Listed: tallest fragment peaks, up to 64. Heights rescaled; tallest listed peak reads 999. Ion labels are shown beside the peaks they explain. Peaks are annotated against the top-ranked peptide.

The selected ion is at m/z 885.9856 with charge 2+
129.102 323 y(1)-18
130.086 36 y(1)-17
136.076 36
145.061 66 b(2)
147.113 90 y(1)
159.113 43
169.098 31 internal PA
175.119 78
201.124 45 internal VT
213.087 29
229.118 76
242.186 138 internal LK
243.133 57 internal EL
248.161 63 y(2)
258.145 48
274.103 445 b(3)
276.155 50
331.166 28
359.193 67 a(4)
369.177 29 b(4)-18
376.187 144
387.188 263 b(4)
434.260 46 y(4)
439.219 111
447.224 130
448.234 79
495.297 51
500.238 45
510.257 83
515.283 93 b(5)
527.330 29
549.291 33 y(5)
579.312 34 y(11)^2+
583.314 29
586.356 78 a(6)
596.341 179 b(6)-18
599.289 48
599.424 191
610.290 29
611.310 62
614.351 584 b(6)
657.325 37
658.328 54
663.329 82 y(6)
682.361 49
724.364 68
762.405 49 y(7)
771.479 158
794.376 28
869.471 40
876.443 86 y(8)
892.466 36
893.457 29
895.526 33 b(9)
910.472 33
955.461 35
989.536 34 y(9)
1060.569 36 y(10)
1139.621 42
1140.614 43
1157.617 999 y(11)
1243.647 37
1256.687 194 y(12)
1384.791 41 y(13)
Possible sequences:
1. SGELKVPAINVNDSVTK: near certain, 99%
Elemental formula: C76H131N21O27
Calculated mass: 1769.9523 Da
Error: +2.4 ppm
Intensity explained: 67%
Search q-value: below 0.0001
Source protein: adenosylhomocysteinase (ahcy, Q803T5)
Organism: Danio rerio
Measured neutral mass: 1769.957 Da
Stretches of unproven order: S1-G2, S14-V15

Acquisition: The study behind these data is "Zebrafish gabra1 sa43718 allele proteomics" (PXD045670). Species of origin: Danio rerio. Sample details: material: whole brain homogenate. Digested with trypsin. Analysis was carried out on Q Exactive.